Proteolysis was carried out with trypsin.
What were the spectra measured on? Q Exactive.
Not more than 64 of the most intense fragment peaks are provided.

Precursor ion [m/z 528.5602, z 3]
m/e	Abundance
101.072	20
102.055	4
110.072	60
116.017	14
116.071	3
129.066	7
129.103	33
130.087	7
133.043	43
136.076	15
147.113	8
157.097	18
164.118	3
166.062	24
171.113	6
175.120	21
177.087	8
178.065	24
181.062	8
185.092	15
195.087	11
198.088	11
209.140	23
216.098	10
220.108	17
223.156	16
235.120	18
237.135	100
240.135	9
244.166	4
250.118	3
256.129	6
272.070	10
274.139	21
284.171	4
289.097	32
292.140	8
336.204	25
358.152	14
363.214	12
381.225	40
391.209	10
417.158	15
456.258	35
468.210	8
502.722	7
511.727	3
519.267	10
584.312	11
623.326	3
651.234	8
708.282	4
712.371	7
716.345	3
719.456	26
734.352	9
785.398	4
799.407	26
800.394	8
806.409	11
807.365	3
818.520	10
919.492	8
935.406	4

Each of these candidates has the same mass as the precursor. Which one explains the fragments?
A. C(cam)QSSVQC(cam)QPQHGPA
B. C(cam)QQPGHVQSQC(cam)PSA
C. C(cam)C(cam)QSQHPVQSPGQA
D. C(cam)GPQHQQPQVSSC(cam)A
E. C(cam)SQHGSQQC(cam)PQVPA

B (C(cam)QQPGHVQSQC(cam)PSA). Series b and y, matched ions: 3 for A, 9 for B, 0 for C, 1 for D and 0 for E.

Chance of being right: 99%
Assigned peaks: y2+ = 177.087; y3+ = 274.139; b2+ = 289.097; b3+ = 417.158; b6+ = 708.282; b7+ = 807.365; b8+ = 935.406; b8++ = 468.210; b9++ = 511.727; y3-H2O+ = 256.129; b2-NH3+ = 272.070; b9-H2O++ = 502.722; a1+ = 133.043; internal PGH = 292.140; internal PGHV = 391.209; internal PGHVQ = 519.267; imm. Q = 101.072; imm. H = 110.072